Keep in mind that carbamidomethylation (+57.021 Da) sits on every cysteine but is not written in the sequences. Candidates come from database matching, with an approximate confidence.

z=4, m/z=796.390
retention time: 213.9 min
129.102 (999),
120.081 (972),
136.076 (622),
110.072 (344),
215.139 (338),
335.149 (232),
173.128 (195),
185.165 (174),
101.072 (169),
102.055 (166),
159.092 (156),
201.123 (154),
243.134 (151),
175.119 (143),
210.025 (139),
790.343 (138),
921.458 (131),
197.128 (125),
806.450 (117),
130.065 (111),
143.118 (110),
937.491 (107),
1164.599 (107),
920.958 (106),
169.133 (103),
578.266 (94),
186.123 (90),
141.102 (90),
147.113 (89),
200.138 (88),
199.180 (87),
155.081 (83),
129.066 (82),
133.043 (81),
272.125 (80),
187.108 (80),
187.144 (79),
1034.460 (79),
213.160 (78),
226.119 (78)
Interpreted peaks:
175.119: y1 +R
335.149: y2 +C
578.266: y4 +KD
790.343: y6 +PD
920.958: y15^2+
243.134: b2 +EI
102.055: a1
215.139: a2
173.128: internal TV-28
185.165: internal LV-28
201.123: internal TV
213.160: internal LV
272.125: internal VGD
120.081: imm(F)
133.043: imm(C(cam))
136.076: imm(Y)
921.458: y15^2+ isotope
Assignment: EILVGDVGQ[Deamidated]TVDDPYATFVKMLPDKDCR
Probability correct: 0.70
Next best: EILVGDVGQTVDDPYATFVKMLPDKDCR isolated at M+1 (confidence 0.20)
Either deamidation, or the instrument picked a heavier isotope.
Protein: Cofilin-1 (CFL1, P23528)

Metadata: The sample originates from Homo sapiens. Recorded for this sample: material: peripheral blood mononuclear cells; treatment: inflammatory stimulation plus dexamethasone; extract: cytoplasmic proteins. The peptides result from digestion with trypsin. Note that fragmentation was by HCD.